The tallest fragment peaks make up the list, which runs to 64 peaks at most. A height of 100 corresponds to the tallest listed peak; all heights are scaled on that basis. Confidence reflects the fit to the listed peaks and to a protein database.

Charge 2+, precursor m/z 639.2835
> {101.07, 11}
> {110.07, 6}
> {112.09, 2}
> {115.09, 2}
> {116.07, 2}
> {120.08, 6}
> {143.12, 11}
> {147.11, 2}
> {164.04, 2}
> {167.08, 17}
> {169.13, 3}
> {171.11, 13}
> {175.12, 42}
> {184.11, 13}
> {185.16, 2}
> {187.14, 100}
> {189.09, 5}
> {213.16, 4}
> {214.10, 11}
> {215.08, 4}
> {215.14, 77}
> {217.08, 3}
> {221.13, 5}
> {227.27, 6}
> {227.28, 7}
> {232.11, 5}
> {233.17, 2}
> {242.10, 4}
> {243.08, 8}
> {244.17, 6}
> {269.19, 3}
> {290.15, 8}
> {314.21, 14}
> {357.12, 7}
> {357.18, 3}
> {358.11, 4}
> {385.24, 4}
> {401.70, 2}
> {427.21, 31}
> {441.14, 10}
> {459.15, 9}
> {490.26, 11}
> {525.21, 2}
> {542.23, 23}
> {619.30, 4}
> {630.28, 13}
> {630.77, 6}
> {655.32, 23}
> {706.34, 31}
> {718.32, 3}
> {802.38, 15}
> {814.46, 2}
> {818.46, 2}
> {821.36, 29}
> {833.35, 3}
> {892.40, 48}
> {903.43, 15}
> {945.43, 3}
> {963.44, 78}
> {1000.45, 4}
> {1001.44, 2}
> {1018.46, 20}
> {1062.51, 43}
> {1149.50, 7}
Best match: QMDTFIDHDR (near certain)
Elemental formula: C53H80N16O19S
Error: +1.4 ppm
Explained intensity: 33%
Precursor neutral mass: 1276.552 Da
Fragment assignments: 175.12: y1, 290.15: y2, 427.21: y3, 542.23: y4, 655.32: y5, 802.38: y6, 401.70: y6++, 903.43: y7, 1018.46: y8, 1149.50: y9, 525.21: y4-NH3, 1000.45: y8-H2O, 1001.44: y8-NH3, 242.10: b2-H2O, 243.08: b2-NH3, 357.12: b3-H2O, 358.11: b3-NH3, 459.15: b4-NH3, 718.32: b6-H2O, 833.35: b7-H2O, 101.07: a1, 232.11: a2, 630.28: precursor-H2O++, 630.77: precursor-NH3++, 110.07: immonium H, 112.09: immonium R-NH3, 120.08: immonium F

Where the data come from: Cleaved with trypsin. Fragmentation used: HCD.